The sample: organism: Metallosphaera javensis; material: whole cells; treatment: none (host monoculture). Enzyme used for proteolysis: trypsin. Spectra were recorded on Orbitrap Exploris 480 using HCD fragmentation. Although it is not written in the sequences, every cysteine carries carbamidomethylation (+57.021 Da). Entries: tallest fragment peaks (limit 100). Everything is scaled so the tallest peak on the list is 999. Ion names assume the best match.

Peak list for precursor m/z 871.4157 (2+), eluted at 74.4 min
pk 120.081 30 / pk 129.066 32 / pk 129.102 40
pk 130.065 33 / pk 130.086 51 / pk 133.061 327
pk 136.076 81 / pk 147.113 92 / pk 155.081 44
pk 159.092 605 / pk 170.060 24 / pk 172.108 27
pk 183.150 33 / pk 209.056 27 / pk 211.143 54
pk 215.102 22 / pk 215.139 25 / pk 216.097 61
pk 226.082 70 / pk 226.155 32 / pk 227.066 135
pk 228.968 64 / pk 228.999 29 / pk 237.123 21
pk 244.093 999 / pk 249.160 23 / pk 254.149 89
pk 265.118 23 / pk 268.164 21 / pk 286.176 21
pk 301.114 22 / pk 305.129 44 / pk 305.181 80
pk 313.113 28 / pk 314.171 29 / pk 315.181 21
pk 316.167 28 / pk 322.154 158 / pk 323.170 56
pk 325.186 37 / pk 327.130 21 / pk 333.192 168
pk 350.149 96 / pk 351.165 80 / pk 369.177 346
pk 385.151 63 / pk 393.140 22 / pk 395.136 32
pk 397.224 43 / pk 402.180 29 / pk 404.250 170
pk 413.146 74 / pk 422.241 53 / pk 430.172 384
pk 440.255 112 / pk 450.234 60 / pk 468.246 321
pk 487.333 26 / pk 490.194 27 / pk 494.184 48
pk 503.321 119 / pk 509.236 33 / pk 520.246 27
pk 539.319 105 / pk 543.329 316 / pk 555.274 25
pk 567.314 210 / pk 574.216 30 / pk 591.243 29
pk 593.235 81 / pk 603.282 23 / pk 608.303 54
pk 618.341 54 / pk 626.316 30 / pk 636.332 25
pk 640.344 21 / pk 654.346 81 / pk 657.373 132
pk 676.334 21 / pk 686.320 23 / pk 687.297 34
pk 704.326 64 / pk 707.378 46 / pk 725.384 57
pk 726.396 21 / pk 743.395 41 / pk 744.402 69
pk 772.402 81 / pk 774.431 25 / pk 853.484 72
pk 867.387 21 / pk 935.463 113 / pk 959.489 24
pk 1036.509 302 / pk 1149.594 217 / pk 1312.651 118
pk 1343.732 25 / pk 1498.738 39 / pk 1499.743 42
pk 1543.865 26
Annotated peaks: 129.102 -> y1-H2O; 130.086 -> y1-NH3; 136.076 -> immonium Y; 147.113 -> y1; 159.092 -> immonium W; 183.150 -> internal-PL-CO; 211.143 -> internal-PL; 215.139 -> internal-IT; 216.097 -> a2; 226.082 -> b2-H2O; 227.066 -> b2-NH3; 237.123 -> internal-TY-CO; 244.093 -> b2; 265.118 -> internal-TY; 315.181 -> y2-H2O; 316.167 -> y2-NH3; 322.154 -> internal-WY-CO; 325.186 -> internal-NPL; 327.130 -> internal-DNP; 333.192 -> y2; 350.149 -> internal-WY; 393.140 -> internal-YDN; 397.224 -> internal-PLW; 402.180 -> a3; 413.146 -> b3-NH3; 430.172 -> b3; 490.194 -> internal-YDNP; 543.329 -> y4; 593.235 -> b4; 640.344 -> y5-NH3; 657.373 -> y5; 772.402 -> y6; 935.463 -> y7; 1036.509 -> y8; 1149.594 -> y9; 1312.651 -> y10; 1498.738 -> y11; 1499.743 -> y11 iso1
Assignment: DQWYITYDNPLWK [0.99]
Modifications: none
Formula: C84H112N18O23
Monoisotopic mass: 1740.8148 Da
Share of listed intensity explained: 56%
Cleavages seen: 10 of 12
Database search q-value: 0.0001
Observed mass: 1740.817 Da